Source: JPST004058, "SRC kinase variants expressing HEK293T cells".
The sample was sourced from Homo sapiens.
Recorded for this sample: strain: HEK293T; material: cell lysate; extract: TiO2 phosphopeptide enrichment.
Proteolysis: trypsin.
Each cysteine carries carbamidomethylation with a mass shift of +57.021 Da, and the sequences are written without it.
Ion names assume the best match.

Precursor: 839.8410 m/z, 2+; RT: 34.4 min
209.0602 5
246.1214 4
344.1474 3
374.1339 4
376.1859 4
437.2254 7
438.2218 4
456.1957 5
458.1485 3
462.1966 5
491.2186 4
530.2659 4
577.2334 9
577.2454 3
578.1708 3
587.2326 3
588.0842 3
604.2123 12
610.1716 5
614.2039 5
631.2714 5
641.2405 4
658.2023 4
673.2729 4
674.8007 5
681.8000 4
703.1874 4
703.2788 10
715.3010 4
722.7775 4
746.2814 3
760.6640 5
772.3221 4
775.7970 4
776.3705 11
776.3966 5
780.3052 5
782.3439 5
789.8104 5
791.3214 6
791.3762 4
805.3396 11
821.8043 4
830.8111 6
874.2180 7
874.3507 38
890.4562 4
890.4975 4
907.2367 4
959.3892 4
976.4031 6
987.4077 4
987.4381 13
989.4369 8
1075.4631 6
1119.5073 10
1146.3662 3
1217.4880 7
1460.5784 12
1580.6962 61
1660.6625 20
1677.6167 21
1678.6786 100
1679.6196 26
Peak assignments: 604.2123 = y_4 | 703.2788 = y_5 +V | 874.3507 = y_7 +GN | 987.4381 = y_8 +I | 1217.4880 = y_10 +DD | 673.2729 = y_11^2 +Q | 1460.5784 = y_12 +D | 462.1966 = b_4 | 577.2334 = b_5 +D | 805.3396 = b_7 +DI | 976.4031 = b_9 +GN | 1075.4631 = b_10 +V | 776.3705 = y_7-H3PO4 | 1119.5073 = y_10-H3PO4 | 681.8000 = y_12-H3PO4^2 | 959.3892 = b_9-NH3 | 1678.6786 = parent | 344.1474 = int DDI
Putative peptide: FADQDDIGNVS[Phospho]FDR
Posterior probability: 99%
Modifications: phosphorylation on S11; Precursor mass error: +0.1 ppm; Cleavages seen: 8 of 13; Measured neutral mass: 1677.667 Da; Residues the ladder does not order: F1-A2, G8-N9, S11-R14